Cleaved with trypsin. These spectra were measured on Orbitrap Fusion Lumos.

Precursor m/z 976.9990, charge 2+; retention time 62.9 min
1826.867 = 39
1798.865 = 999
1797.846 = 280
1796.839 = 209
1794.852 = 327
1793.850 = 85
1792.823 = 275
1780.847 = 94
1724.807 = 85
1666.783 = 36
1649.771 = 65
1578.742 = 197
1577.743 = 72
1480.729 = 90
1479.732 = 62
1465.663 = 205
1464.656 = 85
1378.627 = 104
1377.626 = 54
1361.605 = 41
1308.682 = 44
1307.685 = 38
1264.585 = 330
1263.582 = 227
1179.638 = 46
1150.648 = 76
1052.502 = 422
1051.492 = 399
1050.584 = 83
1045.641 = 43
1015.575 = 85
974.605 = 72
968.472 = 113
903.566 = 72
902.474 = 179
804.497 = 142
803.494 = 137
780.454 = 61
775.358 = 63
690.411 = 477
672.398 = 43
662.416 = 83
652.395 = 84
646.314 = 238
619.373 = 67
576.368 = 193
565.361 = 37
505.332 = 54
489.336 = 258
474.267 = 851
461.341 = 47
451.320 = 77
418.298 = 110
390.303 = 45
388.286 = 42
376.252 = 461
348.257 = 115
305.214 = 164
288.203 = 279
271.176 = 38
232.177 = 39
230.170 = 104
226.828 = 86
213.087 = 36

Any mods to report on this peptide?
Yes, it bears a TMTpro tag on the N-terminus.

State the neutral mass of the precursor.
By the relation M = (m/z − 1.00728) × 2, M is 1951.983 Da.

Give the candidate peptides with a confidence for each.
[TMTpro]-ALSNPDLYEGDGELR
ID confidence: 99%

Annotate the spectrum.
[(288.203, "y2 +LR"), (474.267, "y4 +GE"), (646.314, "y6 +GD"), (775.358, "y7 +E"), (1263.582, "y11"), (1377.626, "y12 +N"), (1464.656, "y13 +S"), (1577.743, "y14 +L"), (376.252, "b1 +[TMTpro]-A"), (489.336, "b2 +L"), (576.368, "b3 +S"), (690.411, "b4 +N"), (1015.575, "b7 +PDL"), (1307.685, "b9 +YE"), (1479.732, "b11 +GD"), (271.176, "y2-NH3"), (672.398, "b4-H2O"), (348.257, "a1"), (461.341, "a2"), (662.416, "a4"), (213.087, "int(PD)"), (305.214, "whole tag"), (1264.585, "y11 isotope"), (1308.682, "b9 isotope"), (1480.729, "b11 isotope")]
Further peaks fit a co-eluting peptide: [TMTpro]-LSNALVAAQQSNK[TMTpro] (2+, m/z 976.58): y1 451.320, b2 505.332, y2 565.361, b3 619.373, y3 652.395, y4 780.454, b5 803.494, y7 1050.584